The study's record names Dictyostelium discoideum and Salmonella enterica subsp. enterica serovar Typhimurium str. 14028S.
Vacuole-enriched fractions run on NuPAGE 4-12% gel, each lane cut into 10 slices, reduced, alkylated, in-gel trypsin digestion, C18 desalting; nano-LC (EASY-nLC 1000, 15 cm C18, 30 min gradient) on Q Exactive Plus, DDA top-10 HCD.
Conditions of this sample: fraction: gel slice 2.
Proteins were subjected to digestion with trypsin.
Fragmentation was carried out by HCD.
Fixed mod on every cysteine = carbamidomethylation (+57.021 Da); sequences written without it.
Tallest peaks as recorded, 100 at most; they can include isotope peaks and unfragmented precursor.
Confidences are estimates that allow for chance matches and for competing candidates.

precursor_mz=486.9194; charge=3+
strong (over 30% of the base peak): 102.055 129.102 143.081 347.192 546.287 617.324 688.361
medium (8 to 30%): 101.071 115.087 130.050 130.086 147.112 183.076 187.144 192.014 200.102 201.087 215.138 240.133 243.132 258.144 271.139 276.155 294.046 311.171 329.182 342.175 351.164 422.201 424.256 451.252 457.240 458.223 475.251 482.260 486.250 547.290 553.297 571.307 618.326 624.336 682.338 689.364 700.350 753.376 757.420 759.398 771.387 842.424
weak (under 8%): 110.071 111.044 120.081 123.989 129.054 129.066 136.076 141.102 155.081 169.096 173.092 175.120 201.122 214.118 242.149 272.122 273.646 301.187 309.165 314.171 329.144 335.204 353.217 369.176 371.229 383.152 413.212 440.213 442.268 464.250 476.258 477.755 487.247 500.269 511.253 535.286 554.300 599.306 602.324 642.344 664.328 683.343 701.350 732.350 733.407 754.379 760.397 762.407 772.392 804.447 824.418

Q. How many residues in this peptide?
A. 14 residues long.

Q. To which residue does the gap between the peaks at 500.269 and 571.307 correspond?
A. The distance between the peaks is 71.038, which fits the residue mass of alanine (A), 71.037.

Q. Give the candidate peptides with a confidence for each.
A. EKLEAEAAAAQAEK 0.99

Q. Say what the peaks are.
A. 147.112 = y1 | 276.155 = y2 | 347.192 = y3 | 475.251 = y4 | 546.287 = y5 | 273.646 = y5++ | 617.324 = y6 | 309.165 = y6++ | 688.361 = y7 | 759.398 = y8 | 258.144 = b2 | 371.229 = b3 | 500.269 = b4 | 571.307 = b5 | 700.350 = b6 | 771.387 = b7 | 842.424 = b8 | 129.102 = y1-H2O | 130.086 = y1-NH3 | 329.182 = y3-H2O | 457.240 = y4-H2O | 458.223 = y4-NH3 | 240.133 = b2-H2O | 353.217 = b3-H2O | 482.260 = b4-H2O | 553.297 = b5-H2O | 682.338 = b6-H2O | 753.376 = b7-H2O | 824.418 = b8-H2O | 102.055 = a1 | 115.087 = internal-AA-CO | 143.081 = internal-AA | 173.092 = internal-EA-CO | 183.076 = internal-EA-H2O | 200.102 = internal-AQ | 201.087 = internal-EA | 214.118 = internal-AAA | 215.138 = internal-LE-CO | 243.132 = internal-LE | 271.139 = internal-AAQ | 272.122 = internal-AEA | 314.171 = internal-LEA | 329.144 = internal-QAE | 342.175 = internal-AAAQ | 442.268 = internal-KLEA | 101.071 = Imm-Q | 476.258 = y4 M+1 | 547.290 = y5 M+1 | 554.300 = b5-H2O M+1 | 618.326 = y6 M+1 | 683.343 = b6-H2O M+1 | 689.364 = y7 M+1 | 701.350 = b6 M+1 | 754.379 = b7-H2O M+1 | 760.397 = y8 M+1 | 772.392 = b7 M+1

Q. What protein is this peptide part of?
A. Uncharacterized abhydrolase domain-containing protein DDB_G0269086 (DDB_G0269086, Q55EQ3, Dictyostelium discoideum), residues 611 to 624.

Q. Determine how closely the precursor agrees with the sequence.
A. The mass error is +0.1 ppm, as the calculated m/z is 486.9193.